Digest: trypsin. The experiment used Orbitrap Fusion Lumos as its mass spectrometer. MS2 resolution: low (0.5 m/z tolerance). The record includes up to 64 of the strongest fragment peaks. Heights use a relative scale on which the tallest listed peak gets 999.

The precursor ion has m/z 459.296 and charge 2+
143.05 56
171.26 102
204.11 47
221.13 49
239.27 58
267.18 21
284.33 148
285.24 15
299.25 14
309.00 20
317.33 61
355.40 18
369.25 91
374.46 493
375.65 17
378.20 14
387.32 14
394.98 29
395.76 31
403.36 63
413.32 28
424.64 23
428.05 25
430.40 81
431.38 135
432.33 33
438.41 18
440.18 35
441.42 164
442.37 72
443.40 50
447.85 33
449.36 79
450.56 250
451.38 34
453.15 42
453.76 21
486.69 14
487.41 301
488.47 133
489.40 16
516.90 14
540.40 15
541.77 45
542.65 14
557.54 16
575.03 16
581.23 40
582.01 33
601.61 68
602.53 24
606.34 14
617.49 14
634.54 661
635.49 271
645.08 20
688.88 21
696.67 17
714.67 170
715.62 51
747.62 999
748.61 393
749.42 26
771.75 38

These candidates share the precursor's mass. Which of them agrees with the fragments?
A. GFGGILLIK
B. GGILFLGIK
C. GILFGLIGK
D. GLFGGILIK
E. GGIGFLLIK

The peptide is GILFGLIGK (C).

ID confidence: 99%
Fragment assignments:
b2 171.26
b3 284.33
y3 317.33
y7^2+ 374.46
a4 403.36
y4 430.40
b4 431.38
b4 isotope 432.33
prec-18^2+ 450.56
y5 487.41
b5 488.47
b5 isotope 489.40
b6 601.61
b6 isotope 602.53
y6 634.54
y6 isotope 635.49
b7 714.67
b7 isotope 715.62
y7 747.62
y7 isotope 748.61
b8 771.75